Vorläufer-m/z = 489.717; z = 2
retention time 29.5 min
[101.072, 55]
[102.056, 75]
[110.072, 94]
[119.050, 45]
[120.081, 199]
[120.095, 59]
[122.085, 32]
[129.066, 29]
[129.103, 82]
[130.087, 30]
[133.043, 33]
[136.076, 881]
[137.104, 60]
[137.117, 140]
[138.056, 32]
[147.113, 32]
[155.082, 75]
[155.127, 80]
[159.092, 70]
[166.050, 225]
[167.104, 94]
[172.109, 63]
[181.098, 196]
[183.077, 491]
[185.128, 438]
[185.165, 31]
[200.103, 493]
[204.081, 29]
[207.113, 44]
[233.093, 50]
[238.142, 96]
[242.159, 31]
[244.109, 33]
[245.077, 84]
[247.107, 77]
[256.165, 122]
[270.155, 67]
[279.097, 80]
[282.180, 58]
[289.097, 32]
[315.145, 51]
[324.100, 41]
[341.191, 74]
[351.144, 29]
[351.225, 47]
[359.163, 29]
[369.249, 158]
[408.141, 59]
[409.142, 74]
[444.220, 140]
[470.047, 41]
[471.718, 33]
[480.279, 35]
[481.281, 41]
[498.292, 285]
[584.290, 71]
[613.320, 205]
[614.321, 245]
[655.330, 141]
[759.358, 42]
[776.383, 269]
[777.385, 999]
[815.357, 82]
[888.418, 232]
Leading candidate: YC[Carbamidomethyl]AGWADK[Label:13C(6)15N(2)] (fairly confident, 90%)
PTMs: carbamidomethylation on C2 and a heavy SILAC label on K8; Share of listed intensity explained: 20%; Backbone bonds with an ion: 6 of 7; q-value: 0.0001
Peak labels: {"155.127": "y1", "270.155": "y2", "341.191": "y3", "584.290": "y5", "655.330": "y6", "815.357": "y7", "324.100": "b2", "137.117": "y1-H2O", "133.043": "immonium C(cam)", "136.076": "immonium Y", "159.092": "immonium W"}

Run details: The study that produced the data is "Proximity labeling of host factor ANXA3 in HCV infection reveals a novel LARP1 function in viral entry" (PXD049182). Recorded for this sample: organism: Homo sapiens; hepatitis C virus; strain: Huh7.5; material: cell lysate streptavidin pull-down; extract: biotinylated proteins, streptavidin enrichment, in-gel trypsin digest. The proteins underwent trypsin digestion. Fragment spectra were generated by HCD and measured on Q Exactive.